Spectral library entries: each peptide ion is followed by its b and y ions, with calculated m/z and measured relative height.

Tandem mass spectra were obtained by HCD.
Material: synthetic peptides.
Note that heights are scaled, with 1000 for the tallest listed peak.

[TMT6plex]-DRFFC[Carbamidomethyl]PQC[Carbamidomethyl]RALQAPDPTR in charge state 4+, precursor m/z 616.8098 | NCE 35
MZ:175.119; I:240; assignment:y1
MZ:251.153; I:50; assignment:b2^2+
MZ:276.167; I:10; assignment:y2
MZ:293.153; I:30; assignment:y5^2+
MZ:345.197; I:40; assignment:b1
MZ:373.219; I:1000; assignment:y3
MZ:398.221; I:10; assignment:b4^2+
MZ:478.237; I:50; assignment:b5^2+
MZ:488.246; I:20; assignment:y4
MZ:499.574; I:30; assignment:b9^3+
MZ:560.948; I:30; assignment:b11^3+
MZ:585.299; I:70; assignment:y5
MZ:590.792; I:70; assignment:b7^2+
MZ:603.634; I:100; assignment:b12^3+
MZ:627.313; I:70; assignment:b13^3+
MZ:656.336; I:30; assignment:y6
MZ:659.664; I:10; assignment:b14^3+
MZ:670.807; I:20; assignment:b8^2+
MZ:698.007; I:640; assignment:b15^3+
MZ:707.347; I:10; assignment:y17^3+
MZ:755.383; I:50; assignment:y13^2+
MZ:784.395; I:20; assignment:y7
MZ:840.919; I:20; assignment:b11^2+
MZ:904.948; I:30; assignment:b12^2+
MZ:940.466; I:20; assignment:b13^2+
MZ:1046.506; I:10; assignment:b15^2+

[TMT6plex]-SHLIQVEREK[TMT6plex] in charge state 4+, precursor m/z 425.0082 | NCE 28
MZ:227.634; I:112; assignment:b2^2+
MZ:284.176; I:180; assignment:b3^2+
MZ:317.202; I:34; assignment:b1
MZ:331.213; I:45; assignment:y3^2+
MZ:340.718; I:67; assignment:b4^2+
MZ:376.276; I:169; assignment:y1
MZ:377.563; I:22; assignment:y7^3+
MZ:395.735; I:45; assignment:y4^2+
MZ:404.748; I:56; assignment:b5^2+
MZ:415.257; I:22; assignment:y8^3+
MZ:441.252; I:11; assignment:b9^3+
MZ:445.269; I:225; assignment:y5^2+
MZ:454.261; I:562; assignment:b2
MZ:505.318; I:22; assignment:y2
MZ:509.298; I:1000; assignment:y6^2+
MZ:565.840; I:618; assignment:y7^2+
MZ:567.345; I:191; assignment:b3
MZ:622.382; I:90; assignment:y8^2+
MZ:680.429; I:11; assignment:b4

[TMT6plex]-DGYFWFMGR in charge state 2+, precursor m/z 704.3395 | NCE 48
MZ:175.119; I:580; assignment:y1
MZ:232.140; I:170; assignment:y2
MZ:345.197; I:370; assignment:b1
MZ:363.181; I:150; assignment:y3
MZ:402.219; I:450; assignment:b2
MZ:510.249; I:140; assignment:y4
MZ:565.282; I:1000; assignment:b3
MZ:696.329; I:70; assignment:y5
MZ:712.350; I:620; assignment:b4
MZ:843.397; I:40; assignment:y6
MZ:898.430; I:70; assignment:b5
MZ:1063.482; I:100; assignment:y8

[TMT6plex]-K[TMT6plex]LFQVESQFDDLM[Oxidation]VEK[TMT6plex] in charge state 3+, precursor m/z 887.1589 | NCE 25
MZ:376.276; I:400; assignment:y1
MZ:488.323; I:200; assignment:b4^2+
MZ:505.318; I:400; assignment:y2
MZ:602.379; I:400; assignment:b6^2+
MZ:604.387; I:400; assignment:y3
MZ:645.895; I:200; assignment:b7^2+
MZ:709.924; I:600; assignment:b8^2+
MZ:751.422; I:400; assignment:y4
MZ:783.458; I:400; assignment:b9^2+
MZ:840.972; I:600; assignment:b10^2+
MZ:864.506; I:200; assignment:y5
MZ:898.485; I:1000; assignment:b11^2+
MZ:955.027; I:600; assignment:b12^2+
MZ:979.533; I:200; assignment:y6
MZ:1028.545; I:400; assignment:b13^2+
MZ:1078.079; I:400; assignment:b14^2+
MZ:1094.560; I:200; assignment:y7
MZ:1241.629; I:200; assignment:y8

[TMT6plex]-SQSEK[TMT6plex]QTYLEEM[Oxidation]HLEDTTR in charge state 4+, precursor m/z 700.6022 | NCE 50
MZ:175.119; I:850; assignment:y1
MZ:276.167; I:190; assignment:y2
MZ:317.202; I:300; assignment:b1
MZ:377.214; I:1000; assignment:y3
MZ:436.217; I:50; assignment:y7^2+
MZ:445.261; I:330; assignment:b2
MZ:492.241; I:330; assignment:y4
MZ:509.800; I:550; assignment:b5^2+
MZ:532.293; I:310; assignment:b3
MZ:573.830; I:600; assignment:b6^2+
MZ:621.284; I:550; assignment:y5
MZ:624.353; I:670; assignment:b7^2+
MZ:661.335; I:420; assignment:b4
MZ:705.885; I:510; assignment:b8^2+
MZ:734.368; I:630; assignment:y6
MZ:762.427; I:230; assignment:b9^2+
MZ:826.948; I:210; assignment:b10^2+
MZ:871.427; I:170; assignment:y7
MZ:891.470; I:80; assignment:b11^2+
MZ:1018.593; I:50; assignment:b5
MZ:1146.652; I:30; assignment:b6

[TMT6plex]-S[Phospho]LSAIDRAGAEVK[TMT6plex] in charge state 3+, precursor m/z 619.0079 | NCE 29
MZ:376.276; I:460; assignment:y1
MZ:397.169; I:260; assignment:b1
MZ:475.344; I:220; assignment:y2
MZ:480.295; I:1000; assignment:y7^2+
MZ:510.253; I:40; assignment:b2
MZ:526.771; I:200; assignment:b7^2+
MZ:537.809; I:120; assignment:y8^2+
MZ:562.289; I:120; assignment:b8^2+
MZ:594.351; I:150; assignment:y9^2+
MZ:626.318; I:60; assignment:b10^2+
MZ:629.869; I:230; assignment:y10^2+
MZ:668.322; I:60; assignment:b4
MZ:673.385; I:270; assignment:y11^2+
MZ:675.424; I:50; assignment:y4
MZ:690.840; I:100; assignment:b11^2+
MZ:729.927; I:430; assignment:y12^2+
MZ:732.445; I:130; assignment:y5
MZ:803.482; I:140; assignment:y6
MZ:896.433; I:100; assignment:b6

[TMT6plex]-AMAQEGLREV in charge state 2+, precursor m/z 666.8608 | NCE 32
MZ:301.207; I:530; assignment:b1
MZ:403.230; I:80; assignment:y3
MZ:432.248; I:320; assignment:b2
MZ:503.285; I:220; assignment:b3
MZ:543.800; I:1000; assignment:b8^2+
MZ:573.336; I:830; assignment:y5
MZ:608.321; I:540; assignment:b9^2+
MZ:631.344; I:490; assignment:b4
MZ:702.378; I:100; assignment:y6
MZ:760.386; I:780; assignment:b5
MZ:817.408; I:400; assignment:b6
MZ:830.437; I:200; assignment:y7
MZ:901.474; I:300; assignment:y8
MZ:930.492; I:360; assignment:b7
MZ:1032.514; I:380; assignment:y9

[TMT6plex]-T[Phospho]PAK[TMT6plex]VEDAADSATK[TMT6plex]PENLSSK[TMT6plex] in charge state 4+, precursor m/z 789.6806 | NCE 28
MZ:376.276; I:60; assignment:y1
MZ:411.184; I:620; assignment:b1
MZ:463.308; I:50; assignment:y2
MZ:468.770; I:80; assignment:b4^2+
MZ:502.285; I:20; assignment:y7^2+
MZ:508.237; I:20; assignment:b2
MZ:518.304; I:80; assignment:b5^2+
MZ:550.340; I:70; assignment:y3
MZ:579.274; I:20; assignment:b3
MZ:582.825; I:40; assignment:b6^2+
MZ:640.339; I:270; assignment:b7^2+
MZ:663.424; I:20; assignment:y4
MZ:675.857; I:30; assignment:b8^2+
MZ:680.914; I:60; assignment:y8^2+
MZ:711.376; I:50; assignment:b9^2+
MZ:718.387; I:150; assignment:b14^3+
MZ:731.438; I:80; assignment:y9^2+
MZ:766.956; I:30; assignment:y10^2+
MZ:768.889; I:130; assignment:b10^2+
MZ:777.467; I:60; assignment:y5
MZ:793.752; I:20; assignment:b16^3+
MZ:810.472; I:250; assignment:y11^2+
MZ:847.924; I:20; assignment:b12^2+
MZ:859.816; I:40; assignment:y18^3+
MZ:867.986; I:90; assignment:y12^2+
MZ:869.461; I:60; assignment:b18^3+
MZ:898.472; I:20; assignment:b19^3+
MZ:903.504; I:60; assignment:y13^2+
MZ:915.846; I:1000; assignment:y20^3+
MZ:939.023; I:270; assignment:y14^2+
MZ:996.536; I:50; assignment:y15^2+
MZ:1003.562; I:130; assignment:y7
MZ:1061.057; I:40; assignment:y16^2+
MZ:1110.592; I:50; assignment:y17^2+

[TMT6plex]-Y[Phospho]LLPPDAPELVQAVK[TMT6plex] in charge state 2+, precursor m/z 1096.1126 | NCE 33
MZ:376.276; I:210; assignment:y1
MZ:473.200; I:140; assignment:b1
MZ:475.344; I:70; assignment:y2
MZ:546.381; I:60; assignment:y3
MZ:586.284; I:310; assignment:b2
MZ:674.440; I:90; assignment:y4
MZ:699.368; I:1000; assignment:b3
MZ:746.932; I:230; assignment:y12^2+
MZ:773.508; I:50; assignment:y5
MZ:796.421; I:40; assignment:b4
MZ:886.592; I:30; assignment:y6
MZ:1008.500; I:220; assignment:b6
MZ:1079.538; I:90; assignment:b7
MZ:1112.688; I:130; assignment:y8
MZ:1183.725; I:220; assignment:y9
MZ:1395.804; I:80; assignment:y11
MZ:1492.857; I:540; assignment:y12
MZ:1605.941; I:30; assignment:y13
MZ:1719.025; I:20; assignment:y14

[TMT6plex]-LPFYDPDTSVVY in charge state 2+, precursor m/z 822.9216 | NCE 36
MZ:182.081; I:50; assignment:y1
MZ:281.150; I:40; assignment:y2
MZ:343.254; I:240; assignment:b1
MZ:440.307; I:10; assignment:b2
MZ:587.375; I:200; assignment:b3
MZ:750.439; I:170; assignment:b4
MZ:865.466; I:1000; assignment:b5
MZ:1077.545; I:90; assignment:b7
MZ:1178.593; I:20; assignment:b8
MZ:1265.625; I:40; assignment:b9

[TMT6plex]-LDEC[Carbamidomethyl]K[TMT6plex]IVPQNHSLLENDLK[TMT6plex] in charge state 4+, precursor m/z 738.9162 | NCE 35
MZ:343.254; I:136; assignment:b1
MZ:376.276; I:636; assignment:y1
MZ:458.281; I:91; assignment:b2
MZ:489.360; I:455; assignment:y2
MZ:552.810; I:136; assignment:b5^2+
MZ:598.331; I:273; assignment:b11^3+
MZ:609.352; I:364; assignment:b6^2+
MZ:627.342; I:455; assignment:b12^3+
MZ:649.369; I:91; assignment:y9^2+
MZ:658.886; I:1000; assignment:b7^2+
MZ:665.036; I:136; assignment:b13^3+
MZ:702.731; I:364; assignment:b14^3+
MZ:706.391; I:227; assignment:y10^2+
MZ:707.412; I:318; assignment:b8^2+
MZ:718.430; I:500; assignment:y4
MZ:745.745; I:91; assignment:b15^3+
MZ:771.442; I:273; assignment:b9^2+
MZ:818.946; I:91; assignment:y12^2+
MZ:822.102; I:91; assignment:b17^3+
MZ:828.463; I:682; assignment:b10^2+
MZ:847.472; I:500; assignment:y5
MZ:896.993; I:91; assignment:b11^2+
MZ:960.556; I:409; assignment:y6
MZ:1073.640; I:182; assignment:y7
MZ:1160.672; I:182; assignment:y8
MZ:1316.765; I:45; assignment:b7

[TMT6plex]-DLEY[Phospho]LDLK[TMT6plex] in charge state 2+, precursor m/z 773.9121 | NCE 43
MZ:345.197; I:1000; assignment:b1
MZ:376.276; I:640; assignment:y1
MZ:458.281; I:300; assignment:b2
MZ:489.360; I:720; assignment:y2
MZ:587.324; I:480; assignment:b3
MZ:604.387; I:180; assignment:y3
MZ:830.353; I:210; assignment:b4
MZ:943.438; I:70; assignment:b5
MZ:960.500; I:80; assignment:y5
MZ:1058.464; I:280; assignment:b6
MZ:1089.543; I:30; assignment:y6
MZ:1171.549; I:30; assignment:b7
MZ:1202.627; I:40; assignment:y7